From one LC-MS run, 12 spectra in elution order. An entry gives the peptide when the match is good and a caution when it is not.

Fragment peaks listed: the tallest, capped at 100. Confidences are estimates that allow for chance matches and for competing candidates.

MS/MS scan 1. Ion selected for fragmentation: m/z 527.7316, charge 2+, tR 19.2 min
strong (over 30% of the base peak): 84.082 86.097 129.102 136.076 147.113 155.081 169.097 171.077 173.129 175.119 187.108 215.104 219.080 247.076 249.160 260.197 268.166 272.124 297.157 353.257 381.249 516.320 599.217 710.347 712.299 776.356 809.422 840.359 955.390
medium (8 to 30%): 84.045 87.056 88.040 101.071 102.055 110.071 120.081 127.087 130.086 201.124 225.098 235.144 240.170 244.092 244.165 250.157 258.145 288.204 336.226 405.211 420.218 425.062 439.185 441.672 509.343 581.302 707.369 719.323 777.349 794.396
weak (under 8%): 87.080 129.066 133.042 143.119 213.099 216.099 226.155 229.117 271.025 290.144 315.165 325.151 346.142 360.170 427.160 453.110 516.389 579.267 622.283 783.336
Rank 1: VDGALC(+57.02)M(+31.99)EK
Est. probability: 90%
Could also be: none
PTMs: carbamidomethylation on C6 and dioxidation on M7; Monoisotopic mass: 1053.4471 Da; Explained intensity: 37%; Bond coverage: 7 of 8; Source protein: Hemopexin (HPX, P02790); Order taken from the database: M7-E8
Labelled peaks:
84.045 E-H2O immonium
84.082 K-NH3 immonium
86.097 L/I immonium
88.040 D immonium
102.055 E immonium
129.102 y1-H2O
130.086 y1-NH3
133.042 C(cam) immonium
147.113 y1
187.108 a2
215.104 b2
244.092 int(DGA)
258.145 y2-H2O
272.124 b3
325.151 b4-H2O
439.185 y3
453.110 int(C(+57.02)M(+31.99)E)
599.217 y4
712.299 y5
783.336 y6
840.359 y7
955.390 y8

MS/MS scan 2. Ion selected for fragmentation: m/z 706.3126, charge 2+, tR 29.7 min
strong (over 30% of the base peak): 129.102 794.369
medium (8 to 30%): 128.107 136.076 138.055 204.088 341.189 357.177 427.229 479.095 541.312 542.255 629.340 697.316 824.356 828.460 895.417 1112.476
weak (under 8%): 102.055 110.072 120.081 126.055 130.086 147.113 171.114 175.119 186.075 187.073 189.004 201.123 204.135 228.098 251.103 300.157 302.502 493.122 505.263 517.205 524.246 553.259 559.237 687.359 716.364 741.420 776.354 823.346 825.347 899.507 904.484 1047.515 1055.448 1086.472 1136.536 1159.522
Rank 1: ADIGC(+57.02)TPGSGKDYA
Est. probability: 99%
Could also be: none
PTMs: carbamidomethylation on C5; Monoisotopic mass: 1410.6085 Da; Explained intensity: 44%; Bond coverage: 8 of 13; Source protein: Complement C3 (C3, P01024); Order taken from the database: A1-D2, G8-S9, G10-D12, Y13-A14
Labelled peaks:
136.076 Y immonium
187.073 b2
300.157 b3
357.177 b4
427.229 int(PGSGK)
517.205 b5
542.255 int(PGSGKD)
553.259 y5
697.316 y7
776.354 y8-H2O
794.369 y8
895.417 y9
1055.448 y10
1112.476 y11
1159.522 b12

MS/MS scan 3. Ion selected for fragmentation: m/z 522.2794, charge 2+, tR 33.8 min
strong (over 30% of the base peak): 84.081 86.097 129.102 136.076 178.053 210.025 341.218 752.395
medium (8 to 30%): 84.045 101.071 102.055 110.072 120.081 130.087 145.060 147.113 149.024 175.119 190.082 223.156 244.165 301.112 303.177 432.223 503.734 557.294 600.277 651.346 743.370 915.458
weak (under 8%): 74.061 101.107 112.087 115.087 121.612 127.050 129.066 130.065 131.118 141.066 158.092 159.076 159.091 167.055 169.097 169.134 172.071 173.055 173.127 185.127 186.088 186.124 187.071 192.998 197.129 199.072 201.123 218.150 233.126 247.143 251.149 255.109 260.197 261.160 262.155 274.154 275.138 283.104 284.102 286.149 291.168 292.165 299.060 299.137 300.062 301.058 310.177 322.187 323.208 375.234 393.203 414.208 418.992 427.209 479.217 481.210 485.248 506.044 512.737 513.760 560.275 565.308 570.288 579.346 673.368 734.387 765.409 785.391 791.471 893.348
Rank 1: KYTFELSR
Est. probability: 95%
Could also be: none
PTMs: none; Monoisotopic mass: 1042.5447 Da; Explained intensity: 32%; Bond coverage: 5 of 7; Source protein: Vitamin D-binding protein (GC, P02774); Order taken from the database: F4-E5, L6-S7
Labelled peaks:
74.061 T immonium
84.045 E-H2O immonium
84.081 K-NH3 immonium
86.097 L/I immonium
101.107 a1
102.055 E immonium
112.087 R-NH3 immonium
120.081 F immonium
136.076 Y immonium
158.092 y1-NH3
175.119 y1
274.154 b2-H2O
275.138 b2-NH3
292.165 b2
375.234 y3
651.346 y5
734.387 y6-H2O
752.395 y6
915.458 y7

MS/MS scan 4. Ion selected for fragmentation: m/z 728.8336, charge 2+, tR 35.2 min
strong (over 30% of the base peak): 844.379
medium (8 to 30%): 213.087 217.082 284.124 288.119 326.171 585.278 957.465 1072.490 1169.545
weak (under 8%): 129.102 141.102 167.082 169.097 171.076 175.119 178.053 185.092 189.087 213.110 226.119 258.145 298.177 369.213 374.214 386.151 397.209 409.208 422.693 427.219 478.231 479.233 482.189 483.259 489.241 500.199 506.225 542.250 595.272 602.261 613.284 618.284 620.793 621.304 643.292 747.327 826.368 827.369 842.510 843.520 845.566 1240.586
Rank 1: TDAPDLPEEN(+0.98)QAR
Est. probability: 95%
Could also be: none
PTMs: deamidation on N10; Monoisotopic mass: 1455.6478 Da; Explained intensity: 84%; Bond coverage: 10 of 12; Source protein: Complement C5 (C5, P01031); Order taken from the database: T1-D2, Q11-A12
Labelled peaks:
141.102 int(AP-CO)
169.097 int(AP)
175.119 y1
185.092 int(PD-CO)
189.087 a2
213.087 int(PD)
217.082 b2
284.124 int(DAP)
288.119 b3
326.171 int(PDL)
374.214 y3
397.209 int(APDL)
422.693 y7²⁺
479.233 y8²⁺
482.189 b5-H2O
489.241 y4
500.199 b5
585.278 y10²⁺
595.272 b6-H2O
613.284 b6
618.284 y5
620.793 y11²⁺
747.327 y6
826.368 y7-H2O
844.379 y7
957.465 y8
1072.490 y9
1169.545 y10
1240.586 y11

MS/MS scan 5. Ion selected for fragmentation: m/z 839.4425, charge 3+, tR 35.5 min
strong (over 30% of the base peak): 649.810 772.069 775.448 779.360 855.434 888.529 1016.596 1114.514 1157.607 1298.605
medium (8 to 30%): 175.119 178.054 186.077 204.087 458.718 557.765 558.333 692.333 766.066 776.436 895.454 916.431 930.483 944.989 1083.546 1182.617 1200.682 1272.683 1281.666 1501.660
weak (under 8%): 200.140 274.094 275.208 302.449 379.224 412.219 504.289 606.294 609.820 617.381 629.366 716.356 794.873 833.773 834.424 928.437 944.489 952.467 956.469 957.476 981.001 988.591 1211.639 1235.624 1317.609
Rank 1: NILDRQDPPSVVVTSHQ(+0.98)APGEKK
Est. probability: 85%
Could also be: none
PTMs: deamidation on Q17; Monoisotopic mass: 2515.3031 Da; Explained intensity: 18%; Bond coverage: 9 of 22; Source protein: Zinc-alpha-2-glycoprotein (AZGP1, P25311); Order taken from the database: N1-D7, P9-V11, T14-S15, H16-Q17, P19-E21
Labelled peaks:
200.140 a2
275.208 y2
558.333 y5
609.820 b11-NH3²⁺
629.366 y6
833.773 p-NH3³⁺
855.434 b7
895.454 y8
944.489 b17²⁺
944.989 b17²⁺+i
952.467 b8
1083.546 y10
1182.617 y11
1235.624 b11
1281.666 y12

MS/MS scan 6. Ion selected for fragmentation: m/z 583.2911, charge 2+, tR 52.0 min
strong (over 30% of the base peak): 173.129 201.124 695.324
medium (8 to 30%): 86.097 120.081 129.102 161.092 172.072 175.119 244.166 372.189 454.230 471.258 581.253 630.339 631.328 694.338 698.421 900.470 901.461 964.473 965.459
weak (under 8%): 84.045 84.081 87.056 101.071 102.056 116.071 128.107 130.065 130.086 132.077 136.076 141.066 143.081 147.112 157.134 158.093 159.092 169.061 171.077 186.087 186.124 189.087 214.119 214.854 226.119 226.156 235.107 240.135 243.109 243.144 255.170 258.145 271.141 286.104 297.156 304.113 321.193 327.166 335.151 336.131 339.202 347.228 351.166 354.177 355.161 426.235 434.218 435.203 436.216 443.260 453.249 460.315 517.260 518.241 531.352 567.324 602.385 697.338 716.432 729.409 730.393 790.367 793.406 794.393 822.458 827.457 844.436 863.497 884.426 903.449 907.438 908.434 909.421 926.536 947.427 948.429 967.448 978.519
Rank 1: no peptide assigned

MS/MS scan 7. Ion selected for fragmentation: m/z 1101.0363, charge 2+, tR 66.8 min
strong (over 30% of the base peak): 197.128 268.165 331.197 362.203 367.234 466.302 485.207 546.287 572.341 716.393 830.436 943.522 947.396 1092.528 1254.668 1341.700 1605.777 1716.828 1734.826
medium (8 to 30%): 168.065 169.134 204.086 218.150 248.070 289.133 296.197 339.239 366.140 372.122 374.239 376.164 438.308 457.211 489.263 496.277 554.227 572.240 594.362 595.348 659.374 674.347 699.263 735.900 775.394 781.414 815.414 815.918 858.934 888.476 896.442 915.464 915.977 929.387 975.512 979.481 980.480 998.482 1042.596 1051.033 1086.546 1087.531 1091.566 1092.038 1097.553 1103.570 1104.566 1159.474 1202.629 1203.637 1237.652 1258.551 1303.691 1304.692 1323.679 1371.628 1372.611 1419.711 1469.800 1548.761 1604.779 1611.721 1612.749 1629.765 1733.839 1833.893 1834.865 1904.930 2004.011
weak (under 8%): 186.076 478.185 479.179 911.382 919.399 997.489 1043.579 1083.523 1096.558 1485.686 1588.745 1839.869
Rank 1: C(+39.99)VEISC(+57.02)KSPDVINGSPISQK
Est. probability: 70%
Could also be: none
Labelled peaks:
248.070 int(SC(+57.02))
289.133 int(C(+57.02)K)
362.203 y3
372.122 b3
376.164 int(SC(+57.02)K)
457.211 a4
485.207 b4
554.227 b5-H2O
572.240 b5
572.341 y5
659.374 y6
716.393 y7
815.414 y15²⁺
815.918 y15²⁺+i
830.436 y8
858.934 y16²⁺
915.464 y17²⁺
919.399 a8
929.387 b8-H2O
943.522 y9
947.396 b8
1042.596 y10
1092.038 p-H2O²⁺
1092.528 p-NH3²⁺
1159.474 b10
1237.652 y12-NH3
1254.668 y12
1258.551 b11
1323.679 y13-H2O
1341.700 y13
1371.628 b12
1469.800 y14
1485.686 b13
1611.721 b15-H2O
1839.869 b17

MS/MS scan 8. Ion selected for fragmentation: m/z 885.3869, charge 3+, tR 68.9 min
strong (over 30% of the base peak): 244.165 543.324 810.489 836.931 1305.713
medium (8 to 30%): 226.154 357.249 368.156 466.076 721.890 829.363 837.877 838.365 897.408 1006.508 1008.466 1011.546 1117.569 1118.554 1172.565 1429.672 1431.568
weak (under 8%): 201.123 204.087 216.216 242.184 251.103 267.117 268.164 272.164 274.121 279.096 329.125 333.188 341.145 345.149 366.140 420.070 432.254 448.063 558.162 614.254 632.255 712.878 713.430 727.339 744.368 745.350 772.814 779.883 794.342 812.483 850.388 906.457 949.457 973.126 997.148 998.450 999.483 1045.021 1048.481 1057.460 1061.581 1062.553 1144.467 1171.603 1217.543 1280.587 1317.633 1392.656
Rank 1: WSGQTAIC(+57.02)DN(+0.98)GAGYC(+57.02)SN(+0.98)PGIPIGTR
Est. probability: 40%
Could also be: WSGQ(+0.98)TAIC(+57.02)DN(+0.98)GAGYC(+57.02)SNPGIPIGTR, probability 20%; WSGQTAIC(+57.02)DN(+0.98)GAGYC(+57.02)SNPGIPIGTR with an M+1 precursor, probability 10%
Labelled peaks, assuming the first:
268.164 int(PGI)
272.164 y5²⁺
274.121 b2
333.188 y3
543.324 y5
614.254 b6-NH3
713.430 y7
727.339 b7-NH3
744.368 b7
810.489 y8
1172.565 y11
1317.633 y12-H2O
1392.656 y13

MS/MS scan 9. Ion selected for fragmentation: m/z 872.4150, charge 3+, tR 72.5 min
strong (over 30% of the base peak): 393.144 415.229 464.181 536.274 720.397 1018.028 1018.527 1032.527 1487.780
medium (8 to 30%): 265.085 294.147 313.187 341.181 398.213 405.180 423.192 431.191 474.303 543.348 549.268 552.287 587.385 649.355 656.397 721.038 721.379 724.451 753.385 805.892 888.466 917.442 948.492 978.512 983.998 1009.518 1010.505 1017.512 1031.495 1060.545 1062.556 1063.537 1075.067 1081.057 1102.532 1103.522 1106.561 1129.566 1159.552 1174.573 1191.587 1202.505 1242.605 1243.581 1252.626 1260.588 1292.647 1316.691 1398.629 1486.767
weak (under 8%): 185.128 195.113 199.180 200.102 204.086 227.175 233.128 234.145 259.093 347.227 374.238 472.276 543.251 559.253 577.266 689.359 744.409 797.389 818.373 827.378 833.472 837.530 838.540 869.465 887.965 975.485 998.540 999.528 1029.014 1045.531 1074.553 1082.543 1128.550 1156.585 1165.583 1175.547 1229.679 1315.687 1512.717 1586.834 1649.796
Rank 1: IIFHENYNAGTYQN(+0.98)DIALIEM(+15.99)K with an M+1 precursor
Est. probability: 80%
Could also be: IIFHENYNAGTYQ(+0.98)NDIALIEM(+15.99)K with an M+1 precursor, probability 5%
Source protein: Complement factor I (CFI, P05156)
Labelled peaks, assuming the first:
199.180 a2
227.175 b2
294.147 y2
374.238 b3
405.180 y3-H2O
423.192 y3
472.276 y4-CH4SO
536.274 y4
543.251 b9-NH3²⁺
649.355 y5
656.397 y6-CH4SO
720.397 y6
833.472 y7
917.442 b7
948.492 y8
999.528 y9-CH4SO
1031.495 b8
1045.531 y9-H2O
1063.537 y9
1102.532 b9
1159.552 b10
1174.573 y10-NH3
1191.587 y10
1242.605 b11-H2O
1243.581 b11-NH3
1260.588 b11
1512.717 y13

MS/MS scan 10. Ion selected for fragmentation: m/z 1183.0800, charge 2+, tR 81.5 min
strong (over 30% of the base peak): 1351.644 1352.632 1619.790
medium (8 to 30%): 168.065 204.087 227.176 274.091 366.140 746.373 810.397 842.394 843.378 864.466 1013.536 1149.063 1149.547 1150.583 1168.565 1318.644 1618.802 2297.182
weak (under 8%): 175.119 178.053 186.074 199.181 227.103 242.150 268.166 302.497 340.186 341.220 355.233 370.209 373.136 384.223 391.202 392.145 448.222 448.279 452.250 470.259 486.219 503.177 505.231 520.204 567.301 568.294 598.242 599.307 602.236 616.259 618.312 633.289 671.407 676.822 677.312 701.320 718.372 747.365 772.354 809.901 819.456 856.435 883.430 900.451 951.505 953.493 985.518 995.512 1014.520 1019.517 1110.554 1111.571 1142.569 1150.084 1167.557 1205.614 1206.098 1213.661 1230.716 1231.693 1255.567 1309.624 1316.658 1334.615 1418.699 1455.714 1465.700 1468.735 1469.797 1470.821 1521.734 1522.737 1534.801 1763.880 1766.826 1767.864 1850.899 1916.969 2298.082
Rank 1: unknown

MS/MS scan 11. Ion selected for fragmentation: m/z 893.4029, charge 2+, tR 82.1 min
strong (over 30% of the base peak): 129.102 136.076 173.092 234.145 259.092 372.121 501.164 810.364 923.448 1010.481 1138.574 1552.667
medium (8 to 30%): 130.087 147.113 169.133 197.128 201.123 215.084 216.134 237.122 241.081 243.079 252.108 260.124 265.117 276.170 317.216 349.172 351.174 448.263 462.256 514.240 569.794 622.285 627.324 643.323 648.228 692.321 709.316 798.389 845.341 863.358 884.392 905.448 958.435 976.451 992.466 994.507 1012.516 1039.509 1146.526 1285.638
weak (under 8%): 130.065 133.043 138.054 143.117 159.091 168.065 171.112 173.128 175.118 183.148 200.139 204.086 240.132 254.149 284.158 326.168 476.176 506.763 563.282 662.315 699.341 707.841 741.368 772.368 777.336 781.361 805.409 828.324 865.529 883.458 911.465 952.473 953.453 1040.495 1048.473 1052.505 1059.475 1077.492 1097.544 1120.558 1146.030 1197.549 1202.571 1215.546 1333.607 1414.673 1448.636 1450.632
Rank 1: C(+39.99)VEEFKSLTSC(+57.02)LDSK
Est. probability: 75%
Could also be: none
Labelled peaks:
129.102 y1-H2O
130.087 y1-NH3
133.043 C(cam) immonium
147.113 y1
173.128 int(SL-CO)
201.123 int(SL)
215.084 a2
216.134 y2-H2O
234.145 y2
241.081 int(EE-H2O)
243.079 b2
259.092 int(EE)
276.170 int(FK)
349.172 y3
372.121 b3
462.256 y4
476.176 int(SC(+57.02)LD)
501.164 b4
569.794 y10²⁺
622.285 y5
643.323 y11²⁺
648.228 b5
707.841 y12²⁺
709.316 y6
772.368 y13²⁺
810.364 y7
845.341 b7-H2O
863.358 b7
884.392 p-H2O²⁺
923.448 y8
958.435 b8-H2O
976.451 b8
992.466 y9-H2O
1010.481 y9
1059.475 b9-H2O
1077.492 b9
1120.558 y10-H2O
1138.574 y10
1285.638 y11
1414.673 y12
1552.667 b13

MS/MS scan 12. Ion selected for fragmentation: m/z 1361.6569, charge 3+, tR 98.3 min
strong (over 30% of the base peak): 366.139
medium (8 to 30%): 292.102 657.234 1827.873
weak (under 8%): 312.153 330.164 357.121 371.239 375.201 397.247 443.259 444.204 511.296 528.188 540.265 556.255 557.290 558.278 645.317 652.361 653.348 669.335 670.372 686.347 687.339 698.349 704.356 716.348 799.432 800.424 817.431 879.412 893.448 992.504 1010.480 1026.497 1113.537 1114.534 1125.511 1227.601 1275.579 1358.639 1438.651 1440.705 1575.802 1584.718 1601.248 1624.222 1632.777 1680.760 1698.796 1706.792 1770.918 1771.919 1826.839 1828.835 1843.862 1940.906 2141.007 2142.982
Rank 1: IDTINLFPATLFDAYM(+15.99)VAQNPGEWMLSC(+57.02)Q(+0.98)NLNHLK with an M+1 precursor
Est. probability: 90%
Could also be: none
PTMs: oxidation on M16, carbamidomethylation on C28 and deamidation on Q29; Monoisotopic mass: 4080.9424 Da; Explained intensity: 24%; Bond coverage: 13 of 34; Source protein: Ceruloplasmin (CP, P00450); Order taken from the database: I1-T3, I4-N5, A9-A14, Y15-V17, A18-N20, P21-W24, S27-L31, H33-K35
Labelled peaks:
312.153 b3-H2O
330.164 b3
375.201 int(NLF)
397.247 y3
444.204 int(DTIN)
511.296 y4
540.265 b5-NH3
557.290 b5
645.317 int(PATLFD)
652.361 b6-H2O
653.348 b6-NH3
670.372 b6
799.432 b7-H2O
800.424 b7-NH3
817.431 b7
1010.480 y8-NH3
1114.534 y9
1227.601 y10
1275.579 y21²⁺
1358.639 y11
1584.718 y27²⁺
1624.222 y28-H2O²⁺
1706.792 y29²⁺
1827.873 y15
2141.007 y18

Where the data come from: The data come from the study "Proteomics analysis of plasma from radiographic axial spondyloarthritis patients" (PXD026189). The sample was sourced from Homo sapiens. Conditions of this sample: material: depleted plasma; treatment: adalimumab; clinical group: axial spondyloarthritis, non-responder. For digestion, trypsin was used. MS/MS acquired on Q Exactive HF.